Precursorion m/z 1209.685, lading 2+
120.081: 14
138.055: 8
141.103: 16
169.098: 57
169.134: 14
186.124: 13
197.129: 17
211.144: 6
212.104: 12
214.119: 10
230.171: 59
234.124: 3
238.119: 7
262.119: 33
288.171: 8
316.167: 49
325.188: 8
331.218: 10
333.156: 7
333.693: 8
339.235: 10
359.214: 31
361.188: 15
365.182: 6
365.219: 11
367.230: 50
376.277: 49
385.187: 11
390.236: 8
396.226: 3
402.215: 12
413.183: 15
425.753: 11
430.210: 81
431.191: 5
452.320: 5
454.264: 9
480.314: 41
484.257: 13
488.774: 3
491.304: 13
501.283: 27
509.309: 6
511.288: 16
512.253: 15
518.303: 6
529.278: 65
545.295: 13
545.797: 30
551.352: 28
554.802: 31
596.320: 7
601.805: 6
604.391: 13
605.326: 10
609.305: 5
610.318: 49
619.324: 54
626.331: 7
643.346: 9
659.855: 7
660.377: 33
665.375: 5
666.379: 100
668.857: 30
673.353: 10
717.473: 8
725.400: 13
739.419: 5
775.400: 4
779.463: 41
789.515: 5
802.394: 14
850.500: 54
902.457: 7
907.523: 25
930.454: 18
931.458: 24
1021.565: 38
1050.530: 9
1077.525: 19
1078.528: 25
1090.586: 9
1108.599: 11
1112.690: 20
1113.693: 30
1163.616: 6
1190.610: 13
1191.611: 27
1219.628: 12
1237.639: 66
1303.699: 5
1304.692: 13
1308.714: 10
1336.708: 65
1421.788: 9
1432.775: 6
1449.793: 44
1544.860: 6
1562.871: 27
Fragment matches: 660.377 -> y6 | 367.230 -> b1 +[TMT6plex]-H | 480.314 -> b2 +I | 551.352 -> b3 +A | 666.379 -> b4 +D | 779.463 -> b5 +L | 850.500 -> b6 +A | 907.523 -> b7 +G | 1021.565 -> b8 +N | 1108.599 -> b9 +S | 1237.639 -> b10 +E | 619.324 -> b10²⁺ | 1336.708 -> b11 +V | 668.857 -> b11²⁺ | 1449.793 -> b12 +I | 725.400 -> b12²⁺ | 1562.871 -> b13 +L | 643.346 -> y6-NH3 | 1090.586 -> b9-H2O | 1219.628 -> b10-H2O | 610.318 -> b10-H2O²⁺ | 659.855 -> b11-H2O²⁺ | 1432.775 -> b12-NH3 | 1544.860 -> b13-H2O | 339.235 -> a1 | 452.320 -> a2 | 1308.714 -> a11 | 141.103 -> int(PA-CO) | 169.098 -> int(PA) | 169.134 -> int(PV-CO) | 186.124 -> int(NV-CO) | 197.129 -> int(PV) | 211.144 -> int(LP) | 214.119 -> int(NV) | 234.124 -> int(FN-CO) | 262.119 -> int(FN) | 316.167 -> int(PAF) | 333.156 -> int(AFN) | 361.188 -> int(FNV) | 365.219 -> int(PVPA) | 430.210 -> int(PAFN) | 529.278 -> int(PAFNV) | 626.331 -> int(PVPAFN) | 120.081 -> imm. F | 230.171 -> cleaved tag
Top candidate: [TMT6plex]-HIADLAGNSEVILPVPAFNVI
Probability: 99%
Monoisotopic mass: 2417.3521 Da
Share of listed intensity explained: 65%
Bond coverage: 14 of 20
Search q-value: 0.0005
Observed mass: 2417.355 Da
Termini: one end was not made by the enzyme
Stretches of unproven order: P14-V15, P16-I21

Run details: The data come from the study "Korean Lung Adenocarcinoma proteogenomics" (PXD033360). Sampled organism(s): Homo sapiens. The sample: material: lung tissue; clinical group: never-smoker lung adenocarcinoma without EGFR or ALK alteration; extract: tryptic peptides, high-pH reversed-phase fraction, global proteome; fraction: 8. Digestion was done with trypsin. Acquisition: HCD on Q Exactive.